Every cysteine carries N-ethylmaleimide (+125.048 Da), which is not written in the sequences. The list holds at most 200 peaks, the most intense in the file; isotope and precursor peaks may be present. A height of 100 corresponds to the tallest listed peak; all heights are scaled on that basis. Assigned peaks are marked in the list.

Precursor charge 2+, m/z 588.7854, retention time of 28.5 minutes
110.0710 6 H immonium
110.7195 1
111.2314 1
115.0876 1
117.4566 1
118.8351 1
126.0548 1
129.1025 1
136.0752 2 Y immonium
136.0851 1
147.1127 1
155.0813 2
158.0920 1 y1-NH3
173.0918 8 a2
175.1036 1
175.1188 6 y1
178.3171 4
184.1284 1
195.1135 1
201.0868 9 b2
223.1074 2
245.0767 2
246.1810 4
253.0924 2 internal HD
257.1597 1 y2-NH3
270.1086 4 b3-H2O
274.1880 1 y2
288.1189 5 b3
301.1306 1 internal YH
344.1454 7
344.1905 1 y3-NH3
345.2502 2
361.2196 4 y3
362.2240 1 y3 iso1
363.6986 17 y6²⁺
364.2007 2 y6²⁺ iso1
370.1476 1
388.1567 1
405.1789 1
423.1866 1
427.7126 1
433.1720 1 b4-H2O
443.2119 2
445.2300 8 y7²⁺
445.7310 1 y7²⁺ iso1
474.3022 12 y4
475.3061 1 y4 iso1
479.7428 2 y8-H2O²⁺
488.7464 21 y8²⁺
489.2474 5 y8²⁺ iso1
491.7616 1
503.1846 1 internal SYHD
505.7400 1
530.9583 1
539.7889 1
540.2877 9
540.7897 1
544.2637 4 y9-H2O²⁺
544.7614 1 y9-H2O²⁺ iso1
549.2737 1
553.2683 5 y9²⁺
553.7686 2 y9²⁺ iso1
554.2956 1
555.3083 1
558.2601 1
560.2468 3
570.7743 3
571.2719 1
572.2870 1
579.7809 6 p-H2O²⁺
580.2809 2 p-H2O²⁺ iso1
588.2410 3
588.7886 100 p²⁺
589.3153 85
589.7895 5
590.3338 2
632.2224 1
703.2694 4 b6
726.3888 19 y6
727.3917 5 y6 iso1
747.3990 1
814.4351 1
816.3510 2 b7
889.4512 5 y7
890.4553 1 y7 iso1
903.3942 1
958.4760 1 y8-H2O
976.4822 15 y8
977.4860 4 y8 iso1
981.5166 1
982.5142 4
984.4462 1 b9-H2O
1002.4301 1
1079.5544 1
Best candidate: AESYHDLSVR
Estimated confidence: 0.99
Could also be: none close
PTMs: none
Formula: C50H77N15O18
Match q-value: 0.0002
Neutral mass: 1175.556 Da
Residues the ladder does not order: H5-D6

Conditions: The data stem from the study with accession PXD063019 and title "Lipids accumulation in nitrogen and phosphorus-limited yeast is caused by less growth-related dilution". Organisms in this study: Yarrowia lipolytica and Rhodotorula toruloides. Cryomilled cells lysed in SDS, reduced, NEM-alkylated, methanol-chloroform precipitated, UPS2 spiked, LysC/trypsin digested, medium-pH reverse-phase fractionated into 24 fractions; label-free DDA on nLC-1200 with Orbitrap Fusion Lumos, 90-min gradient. Conditions of this sample: strain: IFO0880; material: cells; method: label-free data-dependent acquisition, Orbitrap Fusion Lumos. Protein digestion was performed with trypsin. Dissociation method: HCD.